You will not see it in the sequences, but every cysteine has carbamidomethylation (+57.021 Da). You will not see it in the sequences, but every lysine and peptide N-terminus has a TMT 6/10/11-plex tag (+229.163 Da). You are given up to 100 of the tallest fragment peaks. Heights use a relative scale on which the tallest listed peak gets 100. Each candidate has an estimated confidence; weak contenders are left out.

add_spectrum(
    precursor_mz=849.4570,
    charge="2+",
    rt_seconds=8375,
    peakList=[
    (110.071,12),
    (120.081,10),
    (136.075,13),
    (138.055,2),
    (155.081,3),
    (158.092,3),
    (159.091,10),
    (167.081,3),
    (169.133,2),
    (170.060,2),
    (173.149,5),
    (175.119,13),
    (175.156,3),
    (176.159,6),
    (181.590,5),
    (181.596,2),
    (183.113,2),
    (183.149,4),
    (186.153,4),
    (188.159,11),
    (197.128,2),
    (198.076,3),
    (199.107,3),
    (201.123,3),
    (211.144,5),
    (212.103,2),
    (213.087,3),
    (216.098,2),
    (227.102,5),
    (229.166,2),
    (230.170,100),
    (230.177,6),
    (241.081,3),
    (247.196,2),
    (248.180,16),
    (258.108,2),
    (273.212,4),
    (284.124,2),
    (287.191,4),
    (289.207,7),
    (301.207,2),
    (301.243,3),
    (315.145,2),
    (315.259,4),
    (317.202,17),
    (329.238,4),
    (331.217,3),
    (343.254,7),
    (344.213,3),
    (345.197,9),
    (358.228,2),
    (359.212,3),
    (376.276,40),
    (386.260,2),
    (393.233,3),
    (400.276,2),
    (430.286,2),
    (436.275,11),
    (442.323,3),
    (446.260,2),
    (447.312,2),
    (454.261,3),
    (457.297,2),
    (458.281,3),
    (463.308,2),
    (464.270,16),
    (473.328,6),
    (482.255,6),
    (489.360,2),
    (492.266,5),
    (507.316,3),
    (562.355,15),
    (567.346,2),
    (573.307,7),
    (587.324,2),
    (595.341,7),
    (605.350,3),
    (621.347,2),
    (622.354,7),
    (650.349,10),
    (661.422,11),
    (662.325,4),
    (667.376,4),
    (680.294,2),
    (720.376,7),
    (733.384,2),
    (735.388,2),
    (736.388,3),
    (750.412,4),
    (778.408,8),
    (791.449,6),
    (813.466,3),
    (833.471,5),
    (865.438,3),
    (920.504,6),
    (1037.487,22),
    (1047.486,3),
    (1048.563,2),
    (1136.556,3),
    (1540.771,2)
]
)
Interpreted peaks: 376.276 -> y1, 562.355 -> y2, 661.422 -> y3, 833.471 -> y5, 920.504 -> y6, 1048.563 -> y7, 317.202 -> b1, 464.270 -> b2, 650.349 -> b3, 778.408 -> b4, 865.438 -> b5, 1037.487 -> b7, 1136.556 -> b8, 446.260 -> b2-H2O, 289.207 -> a1, 436.275 -> a2, 622.354 -> a3, 750.412 -> a4, 120.081 -> imm(F), 159.091 -> imm(W), 230.170 -> cleaved tag
Possible sequences:
  SFWQSGDVWK (confidence 99%)
Modified residues: only the fixed ones | Calculated mass: 1696.8979 Da | Bond coverage: 8 of 9

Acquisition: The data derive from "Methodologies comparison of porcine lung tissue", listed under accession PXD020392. Species sampled: Sus scrofa domesticus. Experimental condition: material: lung tissue; tmt mix: control and hydrogen sulfide inhalation lung samples; fraction: fraction 4. For digestion, trypsin was used. Instrument: Orbitrap Fusion Lumos, HCD.